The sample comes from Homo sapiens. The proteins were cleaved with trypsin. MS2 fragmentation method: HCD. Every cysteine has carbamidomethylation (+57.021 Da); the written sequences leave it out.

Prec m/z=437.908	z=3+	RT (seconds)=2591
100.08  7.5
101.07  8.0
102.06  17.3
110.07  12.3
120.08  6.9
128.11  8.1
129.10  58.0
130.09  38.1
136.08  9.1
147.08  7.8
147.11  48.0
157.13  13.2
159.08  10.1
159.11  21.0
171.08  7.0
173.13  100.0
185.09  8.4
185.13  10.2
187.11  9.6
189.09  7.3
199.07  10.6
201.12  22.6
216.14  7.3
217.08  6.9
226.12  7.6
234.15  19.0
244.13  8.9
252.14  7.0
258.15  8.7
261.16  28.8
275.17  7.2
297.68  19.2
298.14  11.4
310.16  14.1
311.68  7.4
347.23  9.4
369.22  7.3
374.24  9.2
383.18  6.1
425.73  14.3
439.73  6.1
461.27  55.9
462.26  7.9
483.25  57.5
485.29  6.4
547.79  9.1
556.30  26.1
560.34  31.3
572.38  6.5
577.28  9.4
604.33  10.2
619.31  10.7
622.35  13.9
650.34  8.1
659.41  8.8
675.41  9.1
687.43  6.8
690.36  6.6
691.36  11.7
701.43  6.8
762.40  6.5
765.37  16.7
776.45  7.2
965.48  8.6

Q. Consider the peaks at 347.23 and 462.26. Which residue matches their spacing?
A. Gap 115.03: aspartate (D), residue mass 115.03.

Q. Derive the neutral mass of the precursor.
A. 1310.702 Da. Working: subtract the proton mass 1.00728 from the m/z, then multiply by 3.

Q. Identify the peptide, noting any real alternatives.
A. SIQRHLDDLSK (99%)

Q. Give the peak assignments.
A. a2 = 173.13, y1-18 = 129.10, b8^2+ = 483.25, y1 = 147.11, y1-17 = 130.09, y9^2+ = 556.30, b2 = 201.12, y2 = 234.15, b7^2+ = 425.73, b5 = 622.35, H immonium = 110.07, b5-18 = 604.33, y5 = 577.28, y3 = 347.23, y9-17^2+ = 547.79, b8 = 965.48, Q immonium = 101.07, y4 = 462.26, b5^2+ = 311.68, y2-18 = 216.14, b4 = 485.29

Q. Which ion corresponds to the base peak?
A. The peak at m/z 173.13 is assigned to a2, which represents the first 2 residues (SI), charge 1+, minus CO.

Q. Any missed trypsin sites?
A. The sequence shows 1: after R4.

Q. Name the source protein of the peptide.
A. Periodic tryptophan protein 2 homolog (PWP2, Q15269), residues 851 to 861.